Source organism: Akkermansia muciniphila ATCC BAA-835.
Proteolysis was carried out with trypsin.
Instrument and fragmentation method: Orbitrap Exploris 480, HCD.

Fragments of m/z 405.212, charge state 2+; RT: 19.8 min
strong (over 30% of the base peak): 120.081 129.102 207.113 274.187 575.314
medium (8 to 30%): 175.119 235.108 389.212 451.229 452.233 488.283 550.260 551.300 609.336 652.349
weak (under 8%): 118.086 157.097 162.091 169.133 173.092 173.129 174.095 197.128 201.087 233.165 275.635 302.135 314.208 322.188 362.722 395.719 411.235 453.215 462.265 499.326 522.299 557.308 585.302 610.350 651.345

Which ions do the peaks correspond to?
175.119 y1 +R | 274.187 y2 +V | 389.212 y3 +D | 488.283 y4 +V | 575.314 y5 +S | 235.108 b2 +SF | 557.308 y5-H2O | 207.113 a2 | 302.135 internal SVD | 120.081 imm(F)

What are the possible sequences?
SFSVDVR
Reliability: 98%
Lower-ranked matches: none found

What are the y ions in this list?
y1, y2, y3, y4 and y5.

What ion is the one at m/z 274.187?
m/z 274.187 = y2; the last 2 residues (VR), charge 1+.